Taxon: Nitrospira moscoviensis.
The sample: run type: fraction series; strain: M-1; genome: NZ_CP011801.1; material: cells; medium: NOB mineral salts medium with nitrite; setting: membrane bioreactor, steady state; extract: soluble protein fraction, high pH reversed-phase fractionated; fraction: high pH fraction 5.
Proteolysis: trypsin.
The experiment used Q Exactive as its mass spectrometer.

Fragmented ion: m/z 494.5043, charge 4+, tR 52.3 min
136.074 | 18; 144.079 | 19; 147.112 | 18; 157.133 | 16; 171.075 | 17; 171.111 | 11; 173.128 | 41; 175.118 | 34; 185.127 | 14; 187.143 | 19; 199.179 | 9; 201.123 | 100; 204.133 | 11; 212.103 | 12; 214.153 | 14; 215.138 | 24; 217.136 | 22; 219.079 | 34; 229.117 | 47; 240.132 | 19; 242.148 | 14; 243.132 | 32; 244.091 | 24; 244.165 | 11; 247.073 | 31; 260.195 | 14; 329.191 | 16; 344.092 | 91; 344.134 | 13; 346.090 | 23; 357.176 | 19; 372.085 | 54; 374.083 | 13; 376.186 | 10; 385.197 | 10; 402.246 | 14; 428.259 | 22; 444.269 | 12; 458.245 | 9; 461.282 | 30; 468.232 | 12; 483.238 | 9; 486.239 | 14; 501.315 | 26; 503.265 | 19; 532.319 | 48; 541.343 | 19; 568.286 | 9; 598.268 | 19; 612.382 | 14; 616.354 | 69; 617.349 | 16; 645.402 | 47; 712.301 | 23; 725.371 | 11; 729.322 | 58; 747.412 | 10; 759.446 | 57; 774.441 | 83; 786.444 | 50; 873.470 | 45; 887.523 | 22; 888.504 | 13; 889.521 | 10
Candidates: {"NRNTQDIDMIELATGKR": 0.99}
PTMs: none
Chemical formula: C80H139N27O29S
Backbone bonds with an ion: 9 of 16
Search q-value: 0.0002
Neutral mass: 1973.988 Da
Order taken from the database: N1-N3, Q5-D6, I7-M9, T14-K16
Labelled peaks:
136.074 | 18 [?]; 144.079 | 19 [?]; 147.112 | 18 [?]; 157.133 | 16 [?]; 171.075 | 17 [?]; 171.111 | 11 [?]; 173.128 | 41 [?]; 175.118 | 34 [y(1)]; 185.127 | 14 [?]; 187.143 | 19 [?]; 199.179 | 9 [?]; 201.123 | 100 [?]; 204.133 | 11 [?]; 212.103 | 12 [?]; 214.153 | 14 [?]; 215.138 | 24 [?]; 217.136 | 22 [?]; 219.079 | 34 [?]; 229.117 | 47 [?]; 240.132 | 19 [?]; 242.148 | 14 [?]; 243.132 | 32 [?]; 244.091 | 24 [?]; 244.165 | 11 [?]; 247.073 | 31 [?]; 260.195 | 14 [?]; 329.191 | 16 [?]; 344.092 | 91 [?]; 344.134 | 13 [?]; 346.090 | 23 [?]; 357.176 | 19 [int QDI]; 372.085 | 54 [?]; 374.083 | 13 [?]; 376.186 | 10 [?]; 385.197 | 10 [b(3)]; 402.246 | 14 [?]; 428.259 | 22 [?]; 444.269 | 12 [y(8)++]; 458.245 | 9 [a(4)]; 461.282 | 30 [y(4)]; 468.232 | 12 [b(4)-H2O]; 483.238 | 9 [?]; 486.239 | 14 [b(4)]; 501.315 | 26 [?]; 503.265 | 19 [?]; 532.319 | 48 [y(5)]; 541.343 | 19 [?]; 568.286 | 9 [?]; 598.268 | 19 [?]; 612.382 | 14 [?]; 616.354 | 69 [?]; 617.349 | 16 [?]; 645.402 | 47 [y(6)]; 712.301 | 23 [b(6)-NH3]; 725.371 | 11 [?]; 729.322 | 58 [b(6)]; 747.412 | 10 [?]; 759.446 | 57 [?]; 774.441 | 83 [y(7)]; 786.444 | 50 [?]; 873.470 | 45 [?]; 887.523 | 22 [y(8)]; 888.504 | 13 [?]; 889.521 | 10 [?]
Another precursor seems to contribute: LSGLDVLNR, 2+, precursor 493.78. Ions: b(2) 201.123, y(3) 402.246, y(4) 501.315, y(7) 786.444, y(8) 873.470